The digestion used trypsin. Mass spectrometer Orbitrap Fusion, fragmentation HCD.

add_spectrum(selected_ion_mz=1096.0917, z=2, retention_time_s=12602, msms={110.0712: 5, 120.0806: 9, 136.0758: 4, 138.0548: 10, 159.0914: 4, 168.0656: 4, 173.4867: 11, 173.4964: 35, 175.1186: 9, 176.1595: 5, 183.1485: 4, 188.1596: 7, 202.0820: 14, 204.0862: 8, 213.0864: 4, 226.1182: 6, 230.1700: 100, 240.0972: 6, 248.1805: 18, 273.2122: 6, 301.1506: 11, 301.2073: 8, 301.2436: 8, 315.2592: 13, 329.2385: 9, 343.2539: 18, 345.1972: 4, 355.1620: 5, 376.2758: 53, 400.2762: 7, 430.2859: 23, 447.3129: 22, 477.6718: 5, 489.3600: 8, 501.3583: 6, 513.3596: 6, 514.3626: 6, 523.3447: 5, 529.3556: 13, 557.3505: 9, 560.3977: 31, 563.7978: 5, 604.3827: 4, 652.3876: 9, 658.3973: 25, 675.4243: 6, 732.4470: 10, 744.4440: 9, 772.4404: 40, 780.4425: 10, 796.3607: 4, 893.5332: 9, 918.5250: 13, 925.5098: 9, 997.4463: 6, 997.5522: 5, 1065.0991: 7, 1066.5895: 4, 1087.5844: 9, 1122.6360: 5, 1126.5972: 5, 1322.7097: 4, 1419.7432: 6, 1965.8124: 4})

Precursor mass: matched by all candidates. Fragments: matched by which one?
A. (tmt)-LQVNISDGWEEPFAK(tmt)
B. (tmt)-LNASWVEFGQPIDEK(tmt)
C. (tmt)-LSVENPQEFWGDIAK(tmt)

C

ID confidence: confident, 99%
Assigned peaks:
m/z 230.1700: whole tag
m/z 376.2758: y1
m/z 772.4404: b5
m/z 560.3977: y3
m/z 658.3973: b4
m/z 430.2859: b2
m/z 447.3129: y2
m/z 343.2539: b1
m/z 315.2592: a1
m/z 918.5250: y6
m/z 529.3556: b3
m/z 732.4470: y5
m/z 744.4440: a5
m/z 1087.5844: precursor-NH3 2+
m/z 120.0806: immonium F
m/z 226.1182: int PQ
m/z 1419.7432: y10
m/z 675.4243: y4
m/z 501.3583: a3
m/z 1126.5972: b8
m/z 355.1620: int PQE
m/z 997.5522: b7
m/z 159.0914: immonium W